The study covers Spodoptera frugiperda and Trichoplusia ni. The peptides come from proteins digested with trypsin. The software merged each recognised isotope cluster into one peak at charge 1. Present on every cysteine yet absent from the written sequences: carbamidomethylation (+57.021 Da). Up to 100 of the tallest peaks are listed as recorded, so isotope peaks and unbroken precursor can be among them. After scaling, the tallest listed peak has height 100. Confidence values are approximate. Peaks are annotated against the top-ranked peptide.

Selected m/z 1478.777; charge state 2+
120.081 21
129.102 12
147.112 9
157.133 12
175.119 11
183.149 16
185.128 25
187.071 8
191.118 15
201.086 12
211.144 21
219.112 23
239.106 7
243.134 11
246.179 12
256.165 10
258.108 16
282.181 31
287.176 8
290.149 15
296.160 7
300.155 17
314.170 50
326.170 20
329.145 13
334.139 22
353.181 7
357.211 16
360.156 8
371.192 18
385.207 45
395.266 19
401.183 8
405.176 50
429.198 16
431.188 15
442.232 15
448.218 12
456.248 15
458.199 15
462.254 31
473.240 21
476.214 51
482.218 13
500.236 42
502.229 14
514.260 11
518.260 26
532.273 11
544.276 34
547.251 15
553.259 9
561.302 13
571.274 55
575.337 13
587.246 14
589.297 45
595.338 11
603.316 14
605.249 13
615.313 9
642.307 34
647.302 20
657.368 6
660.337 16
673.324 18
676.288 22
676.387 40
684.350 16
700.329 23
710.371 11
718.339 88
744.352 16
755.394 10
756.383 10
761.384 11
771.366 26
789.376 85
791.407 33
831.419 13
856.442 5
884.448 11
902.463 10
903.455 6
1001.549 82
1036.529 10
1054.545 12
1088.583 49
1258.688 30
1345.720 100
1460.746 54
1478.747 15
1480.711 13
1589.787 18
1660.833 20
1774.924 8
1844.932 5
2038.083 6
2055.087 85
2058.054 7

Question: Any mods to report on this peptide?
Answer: Yes, namely deamidation on N16.

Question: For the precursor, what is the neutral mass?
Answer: 2955.539 Da = 2 × (m/z − 1.00728).

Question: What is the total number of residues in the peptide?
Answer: A total of 29 residues.

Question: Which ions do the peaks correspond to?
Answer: y1 (147.112) | y2 (246.179) | y4 (462.254) | y5 (575.337) | y6 (676.387) | y7 (791.407) | y9 (1001.549) | y10 (1088.583) | y12 (1258.688) | y13 (1345.720) | y14 (1460.746) | y15 (1589.787) | y16 (1660.833) | y18 (1844.932) | y20 (2055.087) | b2 (219.112) | b3 (290.149) | b4 (405.176) | b5 (476.214) | b6 (589.297) | b7 (718.339) | b8 (789.376) | b9 (902.463) | y1-18 (129.102) | y3-18 (357.211) | b5-18 (458.199) | b7-18 (700.329) | b8-18 (771.366) | b9-18 (884.448) | a2 (191.118) | a5 (448.218) | a6 (561.302) | a8 (761.384) | AL-28 internal (157.133) | IP-28 internal (183.149) | AL internal (185.128) | AD internal (187.071) | EA internal (201.086) | IP internal (211.144) | LE internal (243.134) | ALA internal (256.165) | ADA internal (258.108) | AIP internal (282.181) | ALE-18 internal (296.160) | DAL internal (300.155) | ALE internal (314.170) | PID internal (326.170) | FAD internal (334.139) | ADAL internal (371.192) | ALEA internal (385.207) | AIPL internal (395.266) | DALE internal (429.198) | imm. F (120.081)

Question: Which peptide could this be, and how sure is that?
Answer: AFADALEAIPLALAEN[Deamidated]SGLSPIDTLSEVK (99%)

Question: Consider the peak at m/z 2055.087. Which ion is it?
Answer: m/z 2055.087: y20, the last 20 residues (PLALAENSGLSPIDTLSEVK), charge 1+.

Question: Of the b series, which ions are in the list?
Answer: b2, b3, b4, b5, b6, b7, b8 and b9.

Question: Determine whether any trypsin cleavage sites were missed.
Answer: No site was missed.